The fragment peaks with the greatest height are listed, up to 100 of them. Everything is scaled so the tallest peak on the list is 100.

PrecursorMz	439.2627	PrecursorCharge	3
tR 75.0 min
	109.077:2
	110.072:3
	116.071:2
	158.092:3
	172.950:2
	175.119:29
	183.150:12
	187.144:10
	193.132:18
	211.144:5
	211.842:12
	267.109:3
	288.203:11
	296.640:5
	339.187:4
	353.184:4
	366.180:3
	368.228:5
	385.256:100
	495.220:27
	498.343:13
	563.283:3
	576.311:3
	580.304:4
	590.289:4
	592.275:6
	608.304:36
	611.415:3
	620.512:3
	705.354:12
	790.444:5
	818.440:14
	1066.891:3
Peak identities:
ion	m/z
y1 +R	175.119
y2 +L	288.203
y3 +P	385.256
y3 2+	193.132
y4 +I	498.343
b3 +IDH	366.180
b4 +E	495.220
b5 +L	608.304
b6 +P	705.354
b6 2+	353.184
b7 +L	818.440
y1-NH3	158.092
y3-NH3	368.228
b5-H2O	590.289
a7	790.444
int(LP-CO)	183.150
int(LP)	211.144
int(HE)	267.109
H immonium	110.072
Call: IDHELPLIPLR 0.99
Mods: none | Calculated mass: 1314.7660 Da | Mass error: +0.2 ppm | Cleavages seen: 8 of 10 | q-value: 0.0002 | Protein's organism: Clostridioides difficile | Observed mass: 1314.766 Da

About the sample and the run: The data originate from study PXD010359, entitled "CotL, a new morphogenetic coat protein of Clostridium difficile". The biological source of the sample is Clostridioides difficile 630. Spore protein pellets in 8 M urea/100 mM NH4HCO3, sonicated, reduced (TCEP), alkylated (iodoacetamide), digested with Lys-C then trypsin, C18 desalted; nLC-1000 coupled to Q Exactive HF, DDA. Recorded for this sample: strain: 630; material: spores; extract: total spore proteins, urea 8 M. Proteolytic enzyme: trypsin. Run on Q Exactive HF, fragmented with HCD.